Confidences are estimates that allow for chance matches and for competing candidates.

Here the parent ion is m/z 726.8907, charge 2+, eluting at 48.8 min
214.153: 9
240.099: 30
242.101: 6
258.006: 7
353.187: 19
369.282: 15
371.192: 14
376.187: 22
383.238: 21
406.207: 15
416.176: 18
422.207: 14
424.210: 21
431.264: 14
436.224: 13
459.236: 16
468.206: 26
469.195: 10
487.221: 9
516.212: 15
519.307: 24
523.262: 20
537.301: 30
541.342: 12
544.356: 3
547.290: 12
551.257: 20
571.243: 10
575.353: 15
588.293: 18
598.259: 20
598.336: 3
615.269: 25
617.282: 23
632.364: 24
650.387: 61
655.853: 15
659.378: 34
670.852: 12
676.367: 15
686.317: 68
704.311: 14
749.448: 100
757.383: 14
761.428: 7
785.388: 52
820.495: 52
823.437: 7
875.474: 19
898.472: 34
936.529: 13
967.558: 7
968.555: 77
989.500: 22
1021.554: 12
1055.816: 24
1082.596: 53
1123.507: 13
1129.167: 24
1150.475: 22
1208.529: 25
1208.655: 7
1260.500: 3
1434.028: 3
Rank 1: EQIDFAVILYNK
Certainty: 99%
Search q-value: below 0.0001
Observed mass: 1451.767 Da
Peak annotations:
b2-H2O 240.10
b3-H2O 353.19
b3 371.19
int. IDF 376.19
y3-H2O 406.21
int. FAVI 431.26
b4-H2O 468.21
b4-NH3 469.20
y4 537.30
y10 2+ 598.34
b5-H2O 615.27
y5 650.39
b6-H2O 686.32
b6 704.31
y6 749.45
b7-H2O 785.39
y7 820.50
b8-H2O 898.47
y8 967.56
y9 1082.60

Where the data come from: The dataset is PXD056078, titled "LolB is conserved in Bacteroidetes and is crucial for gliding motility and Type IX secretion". Sample: Flavobacterium johnsoniae. Membranes pelleted by ultracentrifugation, inner membrane solubilized with N-lauroylsarcosine; FASP trypsin digestion; nanoElute2 60 min gradient, C18 25 cm column; timsTOF Pro PASEF; PEAKS label-free quantification. Proteins were digested with trypsin. Instrument | timsTOF Pro.